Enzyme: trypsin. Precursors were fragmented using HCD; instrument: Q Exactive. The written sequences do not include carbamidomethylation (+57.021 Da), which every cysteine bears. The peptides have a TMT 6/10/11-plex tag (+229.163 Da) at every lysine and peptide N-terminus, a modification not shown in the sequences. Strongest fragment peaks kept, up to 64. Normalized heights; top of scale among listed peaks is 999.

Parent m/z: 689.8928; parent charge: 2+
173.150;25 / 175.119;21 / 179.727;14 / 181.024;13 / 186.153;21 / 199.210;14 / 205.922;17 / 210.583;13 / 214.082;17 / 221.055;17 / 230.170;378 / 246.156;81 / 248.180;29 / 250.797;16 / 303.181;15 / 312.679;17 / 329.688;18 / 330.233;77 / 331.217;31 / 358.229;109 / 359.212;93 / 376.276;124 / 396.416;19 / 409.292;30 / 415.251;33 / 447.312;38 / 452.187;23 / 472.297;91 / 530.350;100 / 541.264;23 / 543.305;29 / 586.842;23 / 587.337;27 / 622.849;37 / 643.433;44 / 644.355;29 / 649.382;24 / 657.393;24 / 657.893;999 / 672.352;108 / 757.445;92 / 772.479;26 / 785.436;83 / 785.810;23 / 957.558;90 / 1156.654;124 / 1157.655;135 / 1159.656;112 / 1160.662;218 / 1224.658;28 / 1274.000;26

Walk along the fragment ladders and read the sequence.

The precursor is at m/z 689.8928, its charge is 2+, and its neutral mass is 1377.771 Da.

The b series goes from the N-terminus, and its starting value is a proton (1.007):
b1 358.229: +357.222 = Q with the terminal +229.16
b2 415.251: +57.022 = G
b3 543.305: +128.054 = Q
b4 672.352: +129.047 = E
b5 785.436: +113.084 = L/I
Step from the final b ion to the whole peptide (MH+ - H2O): 575.33 = a gap, not read here

These singly charged ions give only part of the sequence: QGQEL<575.33>. L stands for leucine or isoleucine, which have the same mass.

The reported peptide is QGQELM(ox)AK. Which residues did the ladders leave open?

- M(ox)AK(tmt): calculated 575.330, observed 575.33
Its calculated mass is 1377.769 Da, and the precursor gives 1377.771.

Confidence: 99%
Fragment ions:
230.17: intact tag
330.23: a1
358.23: b1
376.28: y1
415.25: b2
447.31: y2
530.35: y3-CH4SO
543.31: b3
643.43: y4-CH4SO
644.36: a4
657.89: prec-CH4SO 2+
672.35: b4
757.45: a5
772.48: y5-CH4SO
785.44: b5
957.56: y7-CH4SO